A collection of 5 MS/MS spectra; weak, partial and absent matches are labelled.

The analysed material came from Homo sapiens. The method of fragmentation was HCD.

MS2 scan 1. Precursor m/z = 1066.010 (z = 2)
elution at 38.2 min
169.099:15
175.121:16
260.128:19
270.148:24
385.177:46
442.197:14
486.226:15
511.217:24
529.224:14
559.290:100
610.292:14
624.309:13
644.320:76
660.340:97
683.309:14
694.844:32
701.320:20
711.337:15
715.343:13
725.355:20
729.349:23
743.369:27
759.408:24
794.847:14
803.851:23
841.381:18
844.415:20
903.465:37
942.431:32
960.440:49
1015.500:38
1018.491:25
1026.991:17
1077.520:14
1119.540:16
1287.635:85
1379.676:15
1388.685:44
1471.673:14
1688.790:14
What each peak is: 169.10 is internal-PA | 175.12 is y1 | 270.15 is b3 | 385.18 is internal-PATD | 442.20 is internal-PATDG | 486.23 is b5 | 559.29 is y5 | 644.32 is y13^2 | 660.34 is y6 | 694.84 is y14^2 | 725.36 is b8-H2O | 743.37 is b8 | 759.41 is y7 | 844.42 is b9 | 903.47 is y9 | 1015.50 is y21^2 | 1018.49 is y10 | 1119.54 is y11 | 1287.64 is y13 | 1388.69 is y14
Ranking:
- TPATDGSITPATDGSVTPATDR	99%
Modifications: none | Source protein: CaM kinase-like vesicle-associated protein (CAMKV, Q8NCB2) | Position in protein: 403-424

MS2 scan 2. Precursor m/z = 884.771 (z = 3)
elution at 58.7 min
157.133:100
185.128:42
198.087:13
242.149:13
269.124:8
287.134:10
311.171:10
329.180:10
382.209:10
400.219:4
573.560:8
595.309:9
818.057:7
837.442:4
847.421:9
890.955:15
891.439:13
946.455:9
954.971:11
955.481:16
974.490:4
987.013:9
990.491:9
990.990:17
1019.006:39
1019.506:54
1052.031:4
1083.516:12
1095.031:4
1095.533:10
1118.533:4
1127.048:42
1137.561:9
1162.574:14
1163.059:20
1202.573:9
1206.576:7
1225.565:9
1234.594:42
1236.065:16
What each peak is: 157.13 is a2 | 185.13 is b2 | 242.15 is b3 | 269.12 is internal-AQS-H2O | 287.13 is internal-AQS | 311.17 is y5^2 | 329.18 is b4 | 382.21 is b5-H2O | 400.22 is b5 | 847.42 is y14^2 | 890.96 is y15^2 | 946.46 is y16-NH3^2 | 954.97 is y16^2 | 955.48 is y16^2 13C | 990.49 is y17^2 | 990.99 is y17^2 13C | 1019.01 is y18^2 | 1019.51 is y18^2 13C | 1083.52 is y19^2 | 1118.53 is y20-NH3^2 | 1127.05 is y20^2 | 1162.57 is y21^2 | 1225.57 is y23-H2O^2 | 1234.59 is y23^2
Ranking:
- AIGSASEGAQSSLQ[Deamidated]EVYHKSMTLKE	80%
- AIGSASEGAQ[Deamidated]SSLQEVYHKSMTLKE	10%
The fragments leave the site open.
Source protein: Proteasome subunit alpha type-5 (PSMA5, P28066) | Position in protein: 169-193

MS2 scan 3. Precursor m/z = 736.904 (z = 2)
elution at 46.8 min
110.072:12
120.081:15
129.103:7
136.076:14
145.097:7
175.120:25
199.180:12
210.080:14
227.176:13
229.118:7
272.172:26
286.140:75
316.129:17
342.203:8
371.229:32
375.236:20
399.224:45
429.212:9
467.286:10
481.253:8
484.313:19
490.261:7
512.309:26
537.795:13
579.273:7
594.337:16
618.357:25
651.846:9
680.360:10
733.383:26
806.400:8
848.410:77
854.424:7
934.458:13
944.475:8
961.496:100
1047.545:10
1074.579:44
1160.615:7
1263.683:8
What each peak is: 175.12 is y1 | 199.18 is internal-LL-CO | 227.18 is internal-LL | 229.12 is internal-DL | 286.14 is b3 | 342.20 is internal-DLL | 371.23 is a4 | 375.24 is y3 | 399.22 is b4 | 481.25 is y8^2 | 484.31 is a5 | 490.26 is y4 | 512.31 is b5 | 537.80 is y9^2 | 594.34 is y10^2 | 618.36 is y5 | 651.85 is y11^2 | 680.36 is y12^2 | 733.38 is y6 | 848.41 is y7 | 944.48 is y8-NH3 | 961.50 is y8 | 1074.58 is y9
Ranking:
- LGDLLIDDKDTVR	99%
Modifications: none | Source protein: 5'(3')-deoxyribonucleotidase, cytosolic type (NT5C, Q8TCD5) | Position in protein: 138-150

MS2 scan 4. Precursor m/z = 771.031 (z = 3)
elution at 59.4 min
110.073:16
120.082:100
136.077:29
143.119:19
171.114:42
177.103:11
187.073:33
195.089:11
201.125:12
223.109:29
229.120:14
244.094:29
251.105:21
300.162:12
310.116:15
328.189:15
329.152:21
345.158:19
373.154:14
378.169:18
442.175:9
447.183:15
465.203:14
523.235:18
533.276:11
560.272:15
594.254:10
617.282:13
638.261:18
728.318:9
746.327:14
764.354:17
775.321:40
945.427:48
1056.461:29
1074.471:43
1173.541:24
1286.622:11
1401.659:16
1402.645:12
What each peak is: 110.07 is immonium H | 120.08 is immonium F | 136.08 is immonium Y | 143.12 is a2 | 171.11 is b2 | 187.07 is internal-GE | 195.09 is internal-GH | 201.13 is internal-DL-CO | 223.11 is internal-SY-CO | 229.12 is internal-DL | 244.09 is internal-GEG | 251.11 is internal-SY | 310.12 is internal-HDG | 328.19 is internal-VDL | 329.15 is y2 | 378.17 is internal-YVD | 465.20 is internal-SYVD | 523.24 is y4 | 638.26 is y5 | 775.32 is y6 | 945.43 is y8 | 1056.46 is y9-H2O | 1074.47 is y9 | 1173.54 is y10 | 1286.62 is y11 | 1401.66 is y12
Ranking:
- LGEGGFSYVDLVEGLHDGHFY	99%
Modifications: none | Source protein: Serine/threonine-protein kinase 16 (STK16, O75716) | Position in protein: 26-46

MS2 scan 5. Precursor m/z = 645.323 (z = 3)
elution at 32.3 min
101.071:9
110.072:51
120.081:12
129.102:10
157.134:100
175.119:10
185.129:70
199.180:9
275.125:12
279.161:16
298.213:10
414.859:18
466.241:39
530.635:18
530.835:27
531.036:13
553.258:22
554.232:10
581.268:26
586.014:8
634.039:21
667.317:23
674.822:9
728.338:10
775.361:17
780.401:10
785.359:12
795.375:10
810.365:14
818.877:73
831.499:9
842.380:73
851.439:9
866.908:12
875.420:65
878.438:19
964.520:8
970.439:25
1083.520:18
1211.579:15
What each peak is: 101.07 is immonium Q | 110.07 is immonium H | 120.08 is immonium F | 157.13 is a2 | 175.12 is y1 | 185.13 is b2 | 298.21 is b3 | 466.24 is y4 | 581.27 is y5 | 674.82 is y12^2 | 728.34 is y6 | 775.36 is y14^2 | 785.36 is y7 | 810.37 is y15-NH3^2 | 818.88 is y15^2 | 842.38 is y8 | 851.44 is b8 | 866.91 is y16-NH3^2 | 875.42 is y16^2 | 964.52 is b9 | 970.44 is y9 | 1083.52 is y10 | 1211.58 is y11
Ranking:
- ALISNSHQLQGGFDGYAR	99%
Modifications: none | Source protein: Transcription factor Maf (MAF, O75444) | Position in protein: 116-133